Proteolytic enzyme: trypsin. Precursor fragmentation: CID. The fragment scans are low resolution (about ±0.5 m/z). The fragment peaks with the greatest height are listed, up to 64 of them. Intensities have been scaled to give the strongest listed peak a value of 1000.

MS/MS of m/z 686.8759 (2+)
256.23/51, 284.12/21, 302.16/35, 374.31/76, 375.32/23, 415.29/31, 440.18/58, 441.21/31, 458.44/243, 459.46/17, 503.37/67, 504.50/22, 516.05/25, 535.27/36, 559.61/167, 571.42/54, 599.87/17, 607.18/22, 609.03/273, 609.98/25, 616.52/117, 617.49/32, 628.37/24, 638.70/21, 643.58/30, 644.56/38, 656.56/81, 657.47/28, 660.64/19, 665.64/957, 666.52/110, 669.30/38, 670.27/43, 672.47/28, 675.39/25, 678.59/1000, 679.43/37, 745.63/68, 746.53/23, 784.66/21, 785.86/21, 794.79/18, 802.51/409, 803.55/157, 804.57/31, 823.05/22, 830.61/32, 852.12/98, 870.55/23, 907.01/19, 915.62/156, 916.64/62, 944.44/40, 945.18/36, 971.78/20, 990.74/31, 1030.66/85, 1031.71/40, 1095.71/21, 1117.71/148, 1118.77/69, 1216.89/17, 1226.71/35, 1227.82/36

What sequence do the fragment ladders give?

The 2+ precursor ion, m/z 686.8759, has neutral mass 1371.737 Da.

y-ion ladder, read starting at the C-terminus, from H2O plus a proton (19.018):
y? 374.31: +355.29 = an unresolved gap
y? 503.37: +129.06 = E
y? 616.52: +113.15 = L/I
y? 745.63: +129.11 = E
y? 802.51: +56.88 = G
y? 915.62: +113.11 = L/I
y? 1030.66: +115.04 = D
y? 1117.71: +87.05 = S
Delta mass, final y ion to intact peptide (MH+): 255.03 = a mass that would fit R + V

b ladder, read from the N-terminal end, beginning with a proton (1.007):
b2 256.23: +255.22 = a mass that would fit R + V
b? 571.42: +315.19 = a mass that would fit E + W
b? 628.37: +56.95 = G
b? 870.55: +242.18 = a mass that would fit E + L/I, or K/Q + N
b? 1226.71: +356.16 = an unresolved gap
What is left from the last b ion to MH+ less water: 128.02 = K/Q

Across the two ladders, b 1226.71 to the complement of y 374.31: 227.27 = a mass that would fit A + R, or K/Q + V, or L/I + N

These steps get as far as <gap 255.22>SDLGELE<gap 227.27>(K/Q), leaving the gaps open. L is written for L/I.

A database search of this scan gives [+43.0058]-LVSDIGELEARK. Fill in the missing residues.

[+43.0058]-LV weighs 255.158, for the gap of 255.22.
AR weighs 227.138, for the gap of 227.27.
Whole peptide: calculated 1371.736 Da, measured 1371.737.

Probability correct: 0.90
Peak annotations: 256.23 (b2), 374.31 (y3), 375.32 (y3 isotope), 458.44 (b4 or y8^2), 503.37 (y4), 504.50 (y4 isotope), 516.05 (y9^2), 559.61 (y10^2), 571.42 (b5), 609.03 (y11^2), 616.52 (y5), 617.49 (y5 isotope), 628.37 (b6), 745.63 (y6), 746.53 (y6 isotope), 802.51 (y7), 803.55 (y7 isotope), 870.55 (b8), 915.62 (y8), 916.64 (y8 isotope), 1030.66 (y9), 1031.71 (y9 isotope), 1117.71 (y10), 1118.77 (y10 isotope), 1226.71 (b11)